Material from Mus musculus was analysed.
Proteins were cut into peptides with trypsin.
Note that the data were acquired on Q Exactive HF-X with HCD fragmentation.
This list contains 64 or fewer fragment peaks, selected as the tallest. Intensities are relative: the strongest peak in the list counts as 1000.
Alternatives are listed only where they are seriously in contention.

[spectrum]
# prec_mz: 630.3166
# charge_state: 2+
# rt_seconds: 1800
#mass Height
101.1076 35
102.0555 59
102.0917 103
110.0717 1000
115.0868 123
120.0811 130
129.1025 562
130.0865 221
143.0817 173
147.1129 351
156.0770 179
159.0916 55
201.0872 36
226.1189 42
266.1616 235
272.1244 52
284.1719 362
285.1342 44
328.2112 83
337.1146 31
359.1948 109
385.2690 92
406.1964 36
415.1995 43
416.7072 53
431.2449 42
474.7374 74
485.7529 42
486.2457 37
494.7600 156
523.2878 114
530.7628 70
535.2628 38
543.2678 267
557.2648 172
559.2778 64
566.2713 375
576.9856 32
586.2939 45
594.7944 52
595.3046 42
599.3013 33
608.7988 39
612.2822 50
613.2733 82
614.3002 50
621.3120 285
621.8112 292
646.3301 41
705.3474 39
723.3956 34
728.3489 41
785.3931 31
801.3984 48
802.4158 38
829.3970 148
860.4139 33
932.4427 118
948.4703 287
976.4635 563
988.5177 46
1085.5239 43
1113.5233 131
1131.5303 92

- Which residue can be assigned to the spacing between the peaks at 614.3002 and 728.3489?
  Here the gap is 114.0487, a match for asparagine (N) with its residue mass of 114.0429.

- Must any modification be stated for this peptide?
  Modifications to report: none.

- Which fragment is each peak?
  101.1076 -> K immonium, 102.0555 -> E immonium, 110.0717 -> H immonium, 115.0868 -> a2, 120.0811 -> F immonium, 129.1025 -> y1-H2O, 130.0865 -> y1-NH3, 143.0817 -> b2, 147.1129 -> y1, 159.0916 -> W immonium, 201.0872 -> int AE, 266.1616 -> y2-H2O, 272.1244 -> b3, 284.1719 -> y2, 285.1342 -> int FH, 406.1964 -> b7-H2O²⁺, 415.1995 -> b7²⁺, 431.2449 -> y3, 485.7529 -> y7-H2O²⁺, 486.2457 -> y7-NH3²⁺, 494.7600 -> y7²⁺, 543.2678 -> int AEWR, 557.2648 -> b9²⁺, 559.2778 -> y8²⁺, 594.7944 -> y9²⁺, 614.3002 -> b5, 621.3120 -> p-H2O²⁺, 621.8112 -> p-NH3²⁺, 646.3301 -> y5, 728.3489 -> b6, 801.3984 -> a7, 829.3970 -> b7, 948.4703 -> a8, 976.4635 -> b8, 988.5177 -> y7, 1085.5239 -> a9, 1113.5233 -> b9

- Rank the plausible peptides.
  * AAEWRNTFHK, probability 0.99